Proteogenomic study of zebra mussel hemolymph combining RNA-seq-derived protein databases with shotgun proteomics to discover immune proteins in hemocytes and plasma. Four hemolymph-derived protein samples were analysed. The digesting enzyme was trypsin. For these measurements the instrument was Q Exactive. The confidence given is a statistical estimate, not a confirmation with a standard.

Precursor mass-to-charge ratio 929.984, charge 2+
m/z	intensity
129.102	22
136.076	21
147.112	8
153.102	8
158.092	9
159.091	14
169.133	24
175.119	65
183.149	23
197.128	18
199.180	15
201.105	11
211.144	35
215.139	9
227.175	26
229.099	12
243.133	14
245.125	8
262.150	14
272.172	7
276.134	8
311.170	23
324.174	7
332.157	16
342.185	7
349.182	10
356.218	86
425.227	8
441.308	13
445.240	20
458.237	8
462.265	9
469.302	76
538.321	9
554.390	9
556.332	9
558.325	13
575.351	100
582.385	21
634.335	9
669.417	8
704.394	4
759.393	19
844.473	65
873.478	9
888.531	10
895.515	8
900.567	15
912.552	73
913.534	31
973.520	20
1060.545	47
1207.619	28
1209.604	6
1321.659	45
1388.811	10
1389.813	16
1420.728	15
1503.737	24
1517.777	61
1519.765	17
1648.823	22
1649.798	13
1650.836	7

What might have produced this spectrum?
IPMPVNFSEPLSMLQR
Certainty: almost certain

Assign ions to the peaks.
m/z 158.092: y(1)-NH3
m/z 175.119: y(1)
m/z 183.149: a(2)
m/z 211.144: b(2)
m/z 311.170: int(PVN)
m/z 324.174: b(3)-H2O
m/z 342.185: b(3)
m/z 458.237: int(PVNF)
m/z 634.335: y(5)
m/z 759.393: y(13)^2+
m/z 844.473: y(7)
m/z 973.520: y(8)
m/z 1060.545: y(9)
m/z 1207.619: y(10)
m/z 1321.659: y(11)
m/z 1420.728: y(12)
m/z 1517.777: y(13)
m/z 1648.823: y(14)

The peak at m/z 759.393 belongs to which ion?
Peak m/z 759.393 -> y(13)^2+: the last 13 residues (PVNFSEPLSMLQR), charge 2+.

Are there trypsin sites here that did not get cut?
None were missed.

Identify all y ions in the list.
y1, y5, y7, y8, y9, y10, y11, y12, y13 and y14.